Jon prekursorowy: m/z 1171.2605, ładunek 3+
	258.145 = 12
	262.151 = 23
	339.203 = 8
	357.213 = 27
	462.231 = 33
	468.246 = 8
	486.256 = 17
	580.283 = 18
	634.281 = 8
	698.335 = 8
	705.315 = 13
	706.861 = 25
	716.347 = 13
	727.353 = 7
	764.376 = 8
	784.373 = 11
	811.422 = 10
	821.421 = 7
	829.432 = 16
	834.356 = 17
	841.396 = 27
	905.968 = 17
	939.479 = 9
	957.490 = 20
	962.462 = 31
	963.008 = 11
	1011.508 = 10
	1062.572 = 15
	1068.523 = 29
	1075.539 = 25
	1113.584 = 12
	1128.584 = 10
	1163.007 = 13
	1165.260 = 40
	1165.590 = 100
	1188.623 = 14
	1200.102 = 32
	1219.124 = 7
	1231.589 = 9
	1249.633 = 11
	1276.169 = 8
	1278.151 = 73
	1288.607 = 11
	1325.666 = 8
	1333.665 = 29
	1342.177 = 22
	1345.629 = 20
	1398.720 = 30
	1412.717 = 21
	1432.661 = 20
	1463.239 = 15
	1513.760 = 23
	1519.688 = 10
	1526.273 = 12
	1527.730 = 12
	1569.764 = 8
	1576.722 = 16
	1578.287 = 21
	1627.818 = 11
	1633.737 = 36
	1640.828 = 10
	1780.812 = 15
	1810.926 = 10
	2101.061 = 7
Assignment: EKVETELQGVC(+57.02)DTVLGLLDSHLIKEAGDAESR - 99%
Modifications: carbamidomethylation on C11
Share of listed intensity explained: 74%
Observed mass: 3510.760 Da
Order not fixed by the main ion series: E1-K2, C11-D12, T13-L15, G16-L17, G27-D28, A29-E30, S31-R32
Assignments: b2 at 258.145, y2 at 262.151, b3-H2O at 339.203, b3 at 357.213, y4 at 462.231, b4-H2O at 468.246, b4 at 486.256, y6 at 634.281, b6-H2O at 698.335, y7 at 705.315, y13++ at 706.861, b6 at 716.347, y14++ at 764.376, b7-H2O at 811.422, b7 at 829.432, y8 at 834.356, y17++ at 905.968, b8-H2O at 939.479, b8 at 957.490, y9 at 962.462, y20++ at 1062.572, y10 at 1075.539, b10 at 1113.584, parent-H2O+++ at 1165.260, parent-NH3+++ at 1165.590, y11 at 1188.623, y22++ at 1200.102, b22++ at 1219.124, y23++ at 1249.633, y24++ at 1278.151, y12 at 1325.666, y25-NH3++ at 1333.665, y25++ at 1342.177, y26++ at 1398.720, y13 at 1412.717, y27++ at 1463.239, y28++ at 1513.760, y14 at 1527.730, y29-NH3++ at 1569.764, y29++ at 1578.287, y30++ at 1627.818, y15 at 1640.828, y17 at 1810.926

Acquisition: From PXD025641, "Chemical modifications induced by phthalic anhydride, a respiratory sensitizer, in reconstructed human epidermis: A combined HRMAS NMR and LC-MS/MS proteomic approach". organism=Homo sapiens. Sample details: material: reconstructed human epidermis. The protease used was trypsin. These spectra were measured on Q Exactive HF.